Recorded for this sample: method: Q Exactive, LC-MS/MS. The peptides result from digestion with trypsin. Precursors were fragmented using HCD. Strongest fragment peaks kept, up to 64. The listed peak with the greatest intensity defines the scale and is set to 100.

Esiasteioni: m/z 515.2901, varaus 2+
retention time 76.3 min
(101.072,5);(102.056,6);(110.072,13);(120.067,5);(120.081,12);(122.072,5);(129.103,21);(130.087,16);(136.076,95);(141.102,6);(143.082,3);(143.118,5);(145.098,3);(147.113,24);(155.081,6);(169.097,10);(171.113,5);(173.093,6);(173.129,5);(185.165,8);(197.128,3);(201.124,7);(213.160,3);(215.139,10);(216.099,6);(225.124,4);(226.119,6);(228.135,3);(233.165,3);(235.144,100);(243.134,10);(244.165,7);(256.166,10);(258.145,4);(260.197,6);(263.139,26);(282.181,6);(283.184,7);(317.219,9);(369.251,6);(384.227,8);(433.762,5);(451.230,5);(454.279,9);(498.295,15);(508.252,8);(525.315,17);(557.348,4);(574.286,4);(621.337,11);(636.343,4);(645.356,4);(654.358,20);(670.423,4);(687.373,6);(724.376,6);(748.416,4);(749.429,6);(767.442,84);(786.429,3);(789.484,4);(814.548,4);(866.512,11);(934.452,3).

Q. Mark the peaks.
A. 102.056 -> immonium E, 110.072 -> immonium H, 129.103 -> y1-H2O, 130.087 -> y1-NH3, 136.076 -> immonium Y, 143.118 -> GL-CO internal, 147.113 -> y1, 171.113 -> GL internal, 185.165 -> VL-CO internal, 213.160 -> VL internal, 215.139 -> LE-CO internal, 225.124 -> LE-H2O internal, 235.144 -> a2, 243.134 -> LE internal, 260.197 -> y2, 263.139 -> b2, 317.219 -> y3, 384.227 -> y7 2+, 433.762 -> y8 2+, 451.230 -> LEAH internal, 454.279 -> y4, 525.315 -> y5, 636.343 -> y6-H2O, 654.358 -> y6, 749.429 -> y7-H2O, 767.442 -> y7, 866.512 -> y8

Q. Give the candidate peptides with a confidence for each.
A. YVLEAHGLK - confident

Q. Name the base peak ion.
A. m/z 235.144 is labelled a2, which refers to the first 2 residues (YV), charge 1+, minus CO.

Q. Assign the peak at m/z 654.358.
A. That's y6 at m/z 654.358, in other words the last 6 residues (EAHGLK), charge 1+.

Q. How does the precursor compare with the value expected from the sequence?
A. With a calculated m/z of 515.2900, the error comes to +0.2 ppm.